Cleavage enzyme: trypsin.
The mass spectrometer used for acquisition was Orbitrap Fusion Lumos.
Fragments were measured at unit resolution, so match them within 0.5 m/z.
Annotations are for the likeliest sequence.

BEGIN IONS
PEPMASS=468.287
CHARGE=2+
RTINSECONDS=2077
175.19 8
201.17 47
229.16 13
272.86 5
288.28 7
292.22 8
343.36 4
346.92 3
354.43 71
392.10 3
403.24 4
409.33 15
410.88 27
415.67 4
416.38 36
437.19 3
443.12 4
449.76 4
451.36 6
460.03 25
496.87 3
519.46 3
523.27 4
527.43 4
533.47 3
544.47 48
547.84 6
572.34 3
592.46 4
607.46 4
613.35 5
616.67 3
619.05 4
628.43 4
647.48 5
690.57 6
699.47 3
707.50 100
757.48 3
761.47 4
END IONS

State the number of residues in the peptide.
It contains 7 residues.

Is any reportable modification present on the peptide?
No, none to report.

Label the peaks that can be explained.
175.19 [y1]; 288.28 [y2]; 416.38 [y3]; 544.47 [y4]; 272.86 [y4 2+]; 707.50 [y5]; 354.43 [y5 2+]; 229.16 [b2]; 761.47 [b6]; 527.43 [y4-NH3]; 690.57 [y5-NH3]; 201.17 [a2]

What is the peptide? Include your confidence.
  EVYKKLR (prob. 99%)